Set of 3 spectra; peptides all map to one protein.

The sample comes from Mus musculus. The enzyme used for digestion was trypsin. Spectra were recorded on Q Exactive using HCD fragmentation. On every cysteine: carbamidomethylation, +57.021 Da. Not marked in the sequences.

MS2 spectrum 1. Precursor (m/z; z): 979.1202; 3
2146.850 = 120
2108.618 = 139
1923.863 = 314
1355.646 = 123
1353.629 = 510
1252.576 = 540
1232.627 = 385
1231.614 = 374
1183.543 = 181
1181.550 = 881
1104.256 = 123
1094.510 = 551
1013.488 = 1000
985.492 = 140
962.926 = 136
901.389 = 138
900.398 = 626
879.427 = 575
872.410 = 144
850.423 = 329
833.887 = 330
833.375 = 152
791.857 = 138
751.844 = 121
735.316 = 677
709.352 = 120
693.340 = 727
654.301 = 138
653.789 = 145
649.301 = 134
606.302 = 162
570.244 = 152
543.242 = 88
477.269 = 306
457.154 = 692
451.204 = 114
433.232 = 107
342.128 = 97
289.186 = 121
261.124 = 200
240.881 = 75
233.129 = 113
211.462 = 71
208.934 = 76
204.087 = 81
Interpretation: YPLGMSGGHIPDEDITASSQWSESTAAK (0.99)
Ion assignments:
2146.850 = 120 (?)
2108.618 = 139 (?)
1923.863 = 314 (?)
1355.646 = 123 (?)
1353.629 = 510 (y13)
1252.576 = 540 (y12)
1232.627 = 385 (?)
1231.614 = 374 (?)
1183.543 = 181 (?)
1181.550 = 881 (y11)
1104.256 = 123 (?)
1094.510 = 551 (y10)
1013.488 = 1000 (b10)
985.492 = 140 (a10)
962.926 = 136 (?)
901.389 = 138 (?)
900.398 = 626 (b9)
879.427 = 575 (y8)
872.410 = 144 (a9)
850.423 = 329 (?)
833.887 = 330 (?)
833.375 = 152 (b16-H2O²⁺)
791.857 = 138 (b15²⁺)
751.844 = 121 (?)
735.316 = 677 (b14²⁺)
709.352 = 120 (?)
693.340 = 727 (y7)
654.301 = 138 (?)
653.789 = 145 (?)
649.301 = 134 (b6)
606.302 = 162 (y6)
570.244 = 152 (int. PDEDI)
543.242 = 88 (?)
477.269 = 306 (y5)
457.154 = 692 (int. PDED)
451.204 = 114 (?)
433.232 = 107 (?)
342.128 = 97 (int. PDE)
289.186 = 121 (y3)
261.124 = 200 (b2)
240.881 = 75 (?)
233.129 = 113 (a2)
211.462 = 71 (?)
208.934 = 76 (?)
204.087 = 81 (?)

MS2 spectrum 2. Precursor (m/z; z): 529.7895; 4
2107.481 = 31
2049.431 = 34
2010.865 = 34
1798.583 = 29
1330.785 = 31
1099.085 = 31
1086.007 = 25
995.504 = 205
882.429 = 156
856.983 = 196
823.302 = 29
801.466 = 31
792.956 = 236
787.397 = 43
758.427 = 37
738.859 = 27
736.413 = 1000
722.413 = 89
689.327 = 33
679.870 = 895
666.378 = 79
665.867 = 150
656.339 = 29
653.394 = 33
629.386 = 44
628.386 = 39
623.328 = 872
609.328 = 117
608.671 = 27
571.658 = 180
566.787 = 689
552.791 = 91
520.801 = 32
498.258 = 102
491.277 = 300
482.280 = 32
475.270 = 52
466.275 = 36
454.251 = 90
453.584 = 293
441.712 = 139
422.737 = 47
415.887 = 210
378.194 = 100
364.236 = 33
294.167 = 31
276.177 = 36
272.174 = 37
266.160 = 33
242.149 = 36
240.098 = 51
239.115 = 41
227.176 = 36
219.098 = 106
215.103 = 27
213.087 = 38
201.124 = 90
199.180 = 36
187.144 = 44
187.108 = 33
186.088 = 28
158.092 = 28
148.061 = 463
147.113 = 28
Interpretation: HRPSFQEIHLLLLQQGAE (0.99)
Ion assignments:
2107.481 = 31 (?)
2049.431 = 34 (?)
2010.865 = 34 (?)
1798.583 = 29 (?)
1330.785 = 31 (?)
1099.085 = 31 (?)
1086.007 = 25 (?)
995.504 = 205 (b8)
882.429 = 156 (b7)
856.983 = 196 (b14²⁺)
823.302 = 29 (?)
801.466 = 31 (?)
792.956 = 236 (b13²⁺)
787.397 = 43 (?)
758.427 = 37 (?)
738.859 = 27 (?)
736.413 = 1000 (b12²⁺)
722.413 = 89 (?)
689.327 = 33 (?)
679.870 = 895 (b11²⁺)
666.378 = 79 (?)
665.867 = 150 (?)
656.339 = 29 (?)
653.394 = 33 (?)
629.386 = 44 (?)
628.386 = 39 (?)
623.328 = 872 (b10²⁺)
609.328 = 117 (?)
608.671 = 27 (?)
571.658 = 180 (b14³⁺)
566.787 = 689 (b9²⁺)
552.791 = 91 (?)
520.801 = 32 (?)
498.258 = 102 (b8²⁺)
491.277 = 300 (b12³⁺)
482.280 = 32 (?)
475.270 = 52 (?)
466.275 = 36 (?)
454.251 = 90 (?)
453.584 = 293 (b11³⁺)
441.712 = 139 (b7²⁺)
422.737 = 47 (?)
415.887 = 210 (b10³⁺)
378.194 = 100 (b9³⁺)
364.236 = 33 (int. IHL)
294.167 = 31 (b2)
276.177 = 36 (?)
272.174 = 37 (?)
266.160 = 33 (?)
242.149 = 36 (int. LQ)
240.098 = 51 (?)
239.115 = 41 (?)
227.176 = 36 (int. LL)
219.098 = 106 (y2)
215.103 = 27 (?)
213.087 = 38 (?)
201.124 = 90 (?)
199.180 = 36 (int. LL-CO)
187.144 = 44 (?)
187.108 = 33 (b3-H2O²⁺)
186.088 = 28 (int. QG)
158.092 = 28 (int. QG-CO)
148.061 = 463 (y1)
147.113 = 28 (?)

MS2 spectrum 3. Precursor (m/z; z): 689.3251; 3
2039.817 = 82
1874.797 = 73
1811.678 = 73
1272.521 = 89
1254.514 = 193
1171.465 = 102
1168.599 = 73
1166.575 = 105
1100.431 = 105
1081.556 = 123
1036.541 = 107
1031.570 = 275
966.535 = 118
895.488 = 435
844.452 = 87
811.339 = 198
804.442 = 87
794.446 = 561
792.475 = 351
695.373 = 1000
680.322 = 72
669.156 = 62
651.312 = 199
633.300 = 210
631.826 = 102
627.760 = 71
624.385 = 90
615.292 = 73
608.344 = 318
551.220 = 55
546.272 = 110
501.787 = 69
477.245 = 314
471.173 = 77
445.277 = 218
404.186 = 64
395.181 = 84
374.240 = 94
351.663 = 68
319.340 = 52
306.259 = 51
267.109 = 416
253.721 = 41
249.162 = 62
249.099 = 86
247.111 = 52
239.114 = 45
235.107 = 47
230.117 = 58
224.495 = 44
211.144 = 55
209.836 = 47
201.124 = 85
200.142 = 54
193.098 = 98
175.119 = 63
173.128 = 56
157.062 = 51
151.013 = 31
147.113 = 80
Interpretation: HEPLSSCSSDATVSYANLK (0.99)
Ion assignments:
2039.817 = 82 (?)
1874.797 = 73 (?)
1811.678 = 73 (?)
1272.521 = 89 (b12)
1254.514 = 193 (b12-H2O)
1171.465 = 102 (b11)
1168.599 = 73 (y11)
1166.575 = 105 (?)
1100.431 = 105 (b10)
1081.556 = 123 (y10)
1036.541 = 107 (?)
1031.570 = 275 (?)
966.535 = 118 (y9)
895.488 = 435 (y8)
844.452 = 87 (?)
811.339 = 198 (b7)
804.442 = 87 (?)
794.446 = 561 (y7)
792.475 = 351 (?)
695.373 = 1000 (y6)
680.322 = 72 (?)
669.156 = 62 (?)
651.312 = 199 (b6)
633.300 = 210 (b6-H2O)
631.826 = 102 (?)
627.760 = 71 (b12-H2O²⁺)
624.385 = 90 (?)
615.292 = 73 (?)
608.344 = 318 (y5)
551.220 = 55 (?)
546.272 = 110 (b5-H2O)
501.787 = 69 (?)
477.245 = 314 (b4)
471.173 = 77 (?)
445.277 = 218 (y4)
404.186 = 64 (?)
395.181 = 84 (?)
374.240 = 94 (y3)
351.663 = 68 (?)
319.340 = 52 (?)
306.259 = 51 (?)
267.109 = 416 (b2)
253.721 = 41 (?)
249.162 = 62 (?)
249.099 = 86 (b2-H2O)
247.111 = 52 (?)
239.114 = 45 (a2)
235.107 = 47 (int. YA)
230.117 = 58 (?)
224.495 = 44 (?)
211.144 = 55 (int. PL)
209.836 = 47 (?)
201.124 = 85 (int. LS)
200.142 = 54 (?)
193.098 = 98 (?)
175.119 = 63 (?)
173.128 = 56 (int. LS-CO)
157.062 = 51 (?)
151.013 = 31 (?)
147.113 = 80 (y1)

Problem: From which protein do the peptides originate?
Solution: Discoidin domain-containing receptor 2 (Ddr2, Q62371).

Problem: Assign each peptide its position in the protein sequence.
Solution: YPLGMSGGHIPDEDITASSQWSESTAAK (32-59), HEPLSSCSSDATVSYANLK (669-687), HRPSFQEIHLLLLQQGAE (837-854).

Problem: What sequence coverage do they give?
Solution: 65 of 854 amino acid residues (8%).